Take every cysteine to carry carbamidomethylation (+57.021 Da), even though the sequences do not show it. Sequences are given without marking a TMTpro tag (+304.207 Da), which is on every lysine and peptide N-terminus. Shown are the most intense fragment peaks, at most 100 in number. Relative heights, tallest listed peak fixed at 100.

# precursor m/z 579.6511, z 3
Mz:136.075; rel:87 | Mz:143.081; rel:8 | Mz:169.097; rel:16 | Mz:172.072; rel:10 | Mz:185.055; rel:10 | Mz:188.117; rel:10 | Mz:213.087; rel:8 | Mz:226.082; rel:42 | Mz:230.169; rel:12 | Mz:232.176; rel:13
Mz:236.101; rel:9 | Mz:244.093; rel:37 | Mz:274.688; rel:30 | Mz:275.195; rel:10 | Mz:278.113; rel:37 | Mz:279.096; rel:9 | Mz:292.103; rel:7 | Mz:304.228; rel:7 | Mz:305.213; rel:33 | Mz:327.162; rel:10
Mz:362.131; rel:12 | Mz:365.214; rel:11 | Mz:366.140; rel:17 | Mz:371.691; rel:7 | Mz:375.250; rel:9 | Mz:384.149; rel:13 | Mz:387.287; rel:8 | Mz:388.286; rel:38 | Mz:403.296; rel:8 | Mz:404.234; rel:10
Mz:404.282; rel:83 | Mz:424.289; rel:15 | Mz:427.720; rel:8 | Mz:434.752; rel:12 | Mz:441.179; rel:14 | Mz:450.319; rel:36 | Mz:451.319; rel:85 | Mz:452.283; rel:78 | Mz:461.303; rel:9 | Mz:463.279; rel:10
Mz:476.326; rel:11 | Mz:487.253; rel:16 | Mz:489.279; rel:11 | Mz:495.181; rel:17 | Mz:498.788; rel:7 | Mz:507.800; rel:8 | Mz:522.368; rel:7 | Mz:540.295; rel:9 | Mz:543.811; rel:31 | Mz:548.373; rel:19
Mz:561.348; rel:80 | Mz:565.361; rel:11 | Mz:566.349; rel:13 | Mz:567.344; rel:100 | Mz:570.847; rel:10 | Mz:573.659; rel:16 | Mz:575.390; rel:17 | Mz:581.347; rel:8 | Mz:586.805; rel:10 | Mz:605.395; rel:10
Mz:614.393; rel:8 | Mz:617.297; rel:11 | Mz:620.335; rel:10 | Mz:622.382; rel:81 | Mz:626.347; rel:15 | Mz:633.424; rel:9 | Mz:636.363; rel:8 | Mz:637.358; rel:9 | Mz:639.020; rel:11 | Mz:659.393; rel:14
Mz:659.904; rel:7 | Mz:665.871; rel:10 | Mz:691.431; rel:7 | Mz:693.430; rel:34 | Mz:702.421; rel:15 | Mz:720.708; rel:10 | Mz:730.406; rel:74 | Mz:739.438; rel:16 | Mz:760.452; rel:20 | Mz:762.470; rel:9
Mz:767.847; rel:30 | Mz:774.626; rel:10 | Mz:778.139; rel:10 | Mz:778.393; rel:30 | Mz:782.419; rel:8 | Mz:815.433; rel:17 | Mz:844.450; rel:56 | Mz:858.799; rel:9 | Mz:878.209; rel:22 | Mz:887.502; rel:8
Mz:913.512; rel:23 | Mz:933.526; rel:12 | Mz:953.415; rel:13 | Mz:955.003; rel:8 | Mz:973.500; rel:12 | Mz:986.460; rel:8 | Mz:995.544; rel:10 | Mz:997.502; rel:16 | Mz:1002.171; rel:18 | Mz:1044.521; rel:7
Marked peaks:
ion	m/z
y1	451.319
y2	565.361
y3	622.382
b1	404.282
b2	567.344
b3	730.406
b4	844.450
b5	973.500
b6	1044.521
internal YYN	441.179
imm. Y	136.075
cleaved tag	305.213
Shortlist:
1) VYYNEAAGNK [99%]
Molecular formula: C66[13C]14H123N15[15N]4O23
Precursor mass error: -4.3 ppm
Share of listed intensity explained: 32%
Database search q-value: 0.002
Protein's organism: Homo sapiens
Order not fixed by the main ion series: none

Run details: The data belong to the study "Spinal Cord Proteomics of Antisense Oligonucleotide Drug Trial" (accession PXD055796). The sample was prepared from Homo sapiens. Experimental condition: run type: fraction series; material: spinal cord tissue; extract: high-pH reversed-phase peptide fraction; fraction: 87. Protease: trypsin. Instrument and fragmentation method: Orbitrap Astral, HCD.